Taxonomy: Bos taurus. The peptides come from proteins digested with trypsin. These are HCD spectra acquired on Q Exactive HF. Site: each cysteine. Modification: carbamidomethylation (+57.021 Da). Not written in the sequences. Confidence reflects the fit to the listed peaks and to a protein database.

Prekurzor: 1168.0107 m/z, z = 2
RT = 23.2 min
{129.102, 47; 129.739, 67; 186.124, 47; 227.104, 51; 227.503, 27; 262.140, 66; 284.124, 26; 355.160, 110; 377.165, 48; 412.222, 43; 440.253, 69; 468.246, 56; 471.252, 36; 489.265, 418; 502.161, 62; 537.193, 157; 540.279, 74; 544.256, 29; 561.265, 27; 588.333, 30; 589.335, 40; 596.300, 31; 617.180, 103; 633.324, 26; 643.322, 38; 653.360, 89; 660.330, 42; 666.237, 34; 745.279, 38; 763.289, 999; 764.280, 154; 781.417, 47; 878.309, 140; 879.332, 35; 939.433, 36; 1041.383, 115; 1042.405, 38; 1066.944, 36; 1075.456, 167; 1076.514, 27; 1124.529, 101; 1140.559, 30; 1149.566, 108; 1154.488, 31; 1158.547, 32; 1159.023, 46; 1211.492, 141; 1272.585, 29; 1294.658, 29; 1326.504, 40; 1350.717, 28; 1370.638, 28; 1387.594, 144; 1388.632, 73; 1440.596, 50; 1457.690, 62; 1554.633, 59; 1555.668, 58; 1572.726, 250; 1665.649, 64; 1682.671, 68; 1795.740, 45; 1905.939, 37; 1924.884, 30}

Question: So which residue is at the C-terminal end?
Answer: Lysine, i.e. K.

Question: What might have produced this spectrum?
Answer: GKPEGAIQNNDGLYDPECDDK
ID confidence: 0.99

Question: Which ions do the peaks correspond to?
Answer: 129.102 [y1-H2O]; 186.124 [b2]; 227.104 [int PE]; 262.140 [y2]; 284.124 [int PEG]; 355.160 [int PEGA]; 377.165 [y3]; 412.222 [b4]; 468.246 [int PEGAI]; 502.161 [int DPEC]; 537.193 [y4]; 540.279 [b6]; 596.300 [int PEGAIQ]; 653.360 [b7]; 666.237 [y5]; 745.279 [y6-H2O]; 763.289 [y6]; 781.417 [b8]; 878.309 [y7]; 1041.383 [y8]; 1066.944 [y19-NH3++]; 1075.456 [y19++]; 1124.529 [b11]; 1154.488 [y9]; 1159.023 [precursor-H2O++]; 1211.492 [y10]; 1294.658 [b13]; 1326.504 [y11]; 1457.690 [b14]; 1572.726 [b15]; 1665.649 [y14-NH3]; 1682.671 [y14]; 1795.740 [y15]

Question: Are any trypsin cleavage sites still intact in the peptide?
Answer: Missed sites: 0.